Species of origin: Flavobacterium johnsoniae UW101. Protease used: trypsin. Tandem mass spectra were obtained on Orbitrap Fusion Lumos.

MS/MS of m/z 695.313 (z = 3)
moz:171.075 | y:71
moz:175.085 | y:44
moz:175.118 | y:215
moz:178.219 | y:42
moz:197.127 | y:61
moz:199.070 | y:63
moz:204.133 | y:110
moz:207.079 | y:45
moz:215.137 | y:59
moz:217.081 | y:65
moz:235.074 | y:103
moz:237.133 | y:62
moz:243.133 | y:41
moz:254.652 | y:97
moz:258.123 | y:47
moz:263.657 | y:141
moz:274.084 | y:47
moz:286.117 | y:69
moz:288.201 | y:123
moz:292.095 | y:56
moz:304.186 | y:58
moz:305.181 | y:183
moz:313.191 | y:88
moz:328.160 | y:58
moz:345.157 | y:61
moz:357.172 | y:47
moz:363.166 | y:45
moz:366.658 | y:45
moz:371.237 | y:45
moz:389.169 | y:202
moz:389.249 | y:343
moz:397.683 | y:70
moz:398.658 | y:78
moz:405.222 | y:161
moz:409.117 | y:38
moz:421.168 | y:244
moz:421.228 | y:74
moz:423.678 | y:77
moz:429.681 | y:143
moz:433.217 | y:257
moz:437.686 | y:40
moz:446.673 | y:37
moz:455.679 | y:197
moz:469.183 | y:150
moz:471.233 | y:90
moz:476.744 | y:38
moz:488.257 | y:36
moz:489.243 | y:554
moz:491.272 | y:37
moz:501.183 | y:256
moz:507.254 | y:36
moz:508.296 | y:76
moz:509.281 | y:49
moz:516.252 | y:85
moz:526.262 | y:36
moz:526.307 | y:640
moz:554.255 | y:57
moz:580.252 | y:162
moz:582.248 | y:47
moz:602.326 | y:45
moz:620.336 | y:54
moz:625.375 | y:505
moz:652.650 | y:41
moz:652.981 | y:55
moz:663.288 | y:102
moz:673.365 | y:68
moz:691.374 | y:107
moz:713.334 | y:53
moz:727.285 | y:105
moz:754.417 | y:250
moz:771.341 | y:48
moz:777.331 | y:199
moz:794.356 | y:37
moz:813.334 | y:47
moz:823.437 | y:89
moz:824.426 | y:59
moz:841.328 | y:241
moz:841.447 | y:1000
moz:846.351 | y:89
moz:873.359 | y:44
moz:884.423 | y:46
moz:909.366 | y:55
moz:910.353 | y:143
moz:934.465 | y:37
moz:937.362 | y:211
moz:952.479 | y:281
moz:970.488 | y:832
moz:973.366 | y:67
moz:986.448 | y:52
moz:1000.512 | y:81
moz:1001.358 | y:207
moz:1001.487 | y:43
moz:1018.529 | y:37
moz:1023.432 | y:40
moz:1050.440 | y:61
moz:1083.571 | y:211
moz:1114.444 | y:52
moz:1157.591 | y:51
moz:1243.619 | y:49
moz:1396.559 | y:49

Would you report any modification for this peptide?
Yes, it is modified: cyclisation to pyroglutamate on the N-terminus, oxidation on M5, oxidation on M6 and carbamidomethylation on C8.

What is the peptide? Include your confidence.
[Gln->pyro-Glu]-QLAHM[Oxidation]M[Oxidation]NC[Carbamidomethyl]LESEVHTLR
Estimated probability: 0.99

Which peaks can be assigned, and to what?
175.118 [y1]; 197.127 [a2]; 199.070 [int(ES-H2O)]; 215.137 [int(TL)]; 217.081 [int(ES)]; 237.133 [int(VH)]; 243.133 [int(LE)]; 254.652 [y4-H2O(2+)]; 263.657 [y4(2+)]; 288.201 [y2]; 304.186 [y5-H2O(2+)]; 313.191 [y5(2+)]; 371.237 [y3-H2O]; 389.249 [y3]; 405.222 [a4]; 409.117 [int(M[Oxidation]M[Oxidation]N)]; 421.168 [b7(2+)]; 421.228 [y7(2+)]; 433.217 [b4]; 476.744 [y8-H2O(2+)]; 501.183 [b8(2+)]; 508.296 [y4-H2O]; 509.281 [y4-NH3]; 516.252 [b5-CH4SO]; 526.307 [y4]; 580.252 [b5]; 625.375 [y5]; 663.288 [b6-CH4SO]; 727.285 [b6]; 754.417 [y6]; 777.331 [b7-CH4SO]; 813.334 [a7]; 823.437 [y7-H2O]; 824.426 [y7-NH3]; 841.328 [b7]; 841.447 [y7]; 937.362 [b8-CH4SO]; 952.479 [y8-H2O]; 970.488 [y8]; 973.366 [a8]; 1001.358 [b8]; 1050.440 [b9-CH4SO]; 1083.571 [y9]; 1114.444 [b9]

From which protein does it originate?
Carbamoyl-phosphate synthase, large subunit (carB, A5FNT7), residues 500 to 516.

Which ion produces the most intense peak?
The peak at m/z 841.447 belongs to y7, i.e. the last 7 residues (SEVHTLR), charge 1+.

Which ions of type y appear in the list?
y1, y2, y3, y4, y5, y6, y7, y8 and y9.

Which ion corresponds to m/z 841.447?
m/z 841.447: y7, the last 7 residues (SEVHTLR), charge 1+.